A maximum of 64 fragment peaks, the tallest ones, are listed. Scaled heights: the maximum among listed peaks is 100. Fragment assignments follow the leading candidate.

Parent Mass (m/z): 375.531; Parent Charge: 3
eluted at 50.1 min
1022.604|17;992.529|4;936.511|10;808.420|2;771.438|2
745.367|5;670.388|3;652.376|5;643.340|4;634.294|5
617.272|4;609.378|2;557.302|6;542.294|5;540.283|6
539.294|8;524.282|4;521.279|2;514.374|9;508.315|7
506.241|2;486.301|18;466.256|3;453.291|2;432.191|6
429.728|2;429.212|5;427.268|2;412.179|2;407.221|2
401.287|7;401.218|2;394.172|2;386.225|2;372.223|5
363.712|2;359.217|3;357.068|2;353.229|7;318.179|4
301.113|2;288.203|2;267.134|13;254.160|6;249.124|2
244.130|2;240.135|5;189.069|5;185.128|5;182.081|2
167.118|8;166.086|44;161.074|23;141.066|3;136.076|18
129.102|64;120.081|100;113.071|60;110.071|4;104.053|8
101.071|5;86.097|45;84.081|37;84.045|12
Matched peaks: 166.086 -> y1 +F | 267.134 -> y2 +T | 508.315 -> y4 +KI | 808.420 -> y7 +DGQ | 936.511 -> y8 +K | 189.069 -> b2 +GM | 432.191 -> b4 +KD | 617.272 -> b6 +GQ | 745.367 -> b7 +K | 429.728 -> b8++ +I | 249.124 -> y2-H2O | 161.074 -> a2 | 244.130 -> int(KD) | 301.113 -> int(DGQ) | 427.268 -> int(GQKI) | 429.212 -> int(KDGQ) | 84.045 -> imm Q-NH3 | 84.081 -> imm K-NH3 | 86.097 -> imm L/I | 101.071 -> imm Q | 104.053 -> imm M | 120.081 -> imm F
Candidate: GMKDGQKITF 99%
PTMs: none
Molecular formula: C49H81N13O15S
Theoretical neutral mass: 1123.5696 Da
Matched intensity: 51%
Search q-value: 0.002
Taxon: Homo sapiens
Measured neutral mass: 1123.571 Da
Residues whose order the peaks leave open: G1-M2, G5-Q6
Likely interfering peptide: RPVQKLIRL (3+), giving 254.160 -> b2 | 288.203 -> y2 | 353.229 -> b3 | 401.287 -> y3 | 514.374 -> y4 | 609.378 -> b5

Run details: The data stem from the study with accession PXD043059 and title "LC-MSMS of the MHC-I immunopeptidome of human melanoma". Origin (species): Homo sapiens. Experimental condition: extract: MHC class I immunoprecipitated peptides. Data were acquired on peptides that had not been treated with a protease. Spectrometer: orbitrap.